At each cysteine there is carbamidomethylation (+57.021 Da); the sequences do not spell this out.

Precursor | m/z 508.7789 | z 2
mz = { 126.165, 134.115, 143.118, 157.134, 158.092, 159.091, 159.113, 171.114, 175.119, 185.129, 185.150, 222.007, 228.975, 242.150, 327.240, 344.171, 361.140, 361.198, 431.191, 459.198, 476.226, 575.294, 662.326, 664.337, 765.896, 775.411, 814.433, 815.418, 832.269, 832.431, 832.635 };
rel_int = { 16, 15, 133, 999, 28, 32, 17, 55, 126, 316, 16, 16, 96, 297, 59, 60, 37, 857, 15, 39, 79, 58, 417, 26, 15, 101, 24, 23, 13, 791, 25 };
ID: ALGLSVDWR (prob. 99%)
Modified residues: none; Theoretical neutral mass: 1015.5451 Da; Share of listed intensity explained: 91%; Bonds covered: 7 of 8; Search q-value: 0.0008; Measured neutral mass: 1015.543 Da; Order not shown by the fragments: A1-L2
Labelled peaks: internal LG-CO 143.118; a2+ 157.134; y1-NH3+ 158.092; Imm-W 159.091; internal LG 171.114; y1+ 175.119; b2+ 185.129; b3+ 242.150; y2-NH3+ 344.171; y2+ 361.198; y3-NH3+ 459.198; y3+ 476.226; y4+ 575.294; y5+ 662.326; y6+ 775.411; y7+ 832.431

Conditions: Recorded for this sample: organism: Metallosphaera javensis; material: whole cells; treatment: none (host monoculture). The proteins were cleaved with trypsin. Acquired on Orbitrap Exploris 480 with HCD.